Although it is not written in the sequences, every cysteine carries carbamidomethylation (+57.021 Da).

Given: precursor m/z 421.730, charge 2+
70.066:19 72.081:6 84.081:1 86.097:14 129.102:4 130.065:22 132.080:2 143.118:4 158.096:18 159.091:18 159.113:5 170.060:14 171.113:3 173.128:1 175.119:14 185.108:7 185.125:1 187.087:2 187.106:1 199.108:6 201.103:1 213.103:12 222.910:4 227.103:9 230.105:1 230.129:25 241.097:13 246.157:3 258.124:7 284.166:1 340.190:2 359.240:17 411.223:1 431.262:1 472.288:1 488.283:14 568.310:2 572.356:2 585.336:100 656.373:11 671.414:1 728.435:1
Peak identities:
mz,ion
70.066,immonium P
86.097,immonium L/I
159.091,immonium W
175.119,y1
199.108,PE-CO internal
227.103,PE internal
230.129,a2
246.157,y2
258.124,b2
284.166,y5-H2O²⁺
359.240,y3
411.223,PELA internal
488.283,y4
568.310,y5-NH3
585.336,y5
Best hit: AWPELAR [70%]; WAPELAR [25%]
Two adjacent residues could be the other way round.

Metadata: Source species: Verticillium dahliae JR2. Proteins were subjected to digestion with trypsin. Instrument used: Q Exactive HF. Processing: isotope clusters collapsed and converted to charge 1; other peaks left as measured.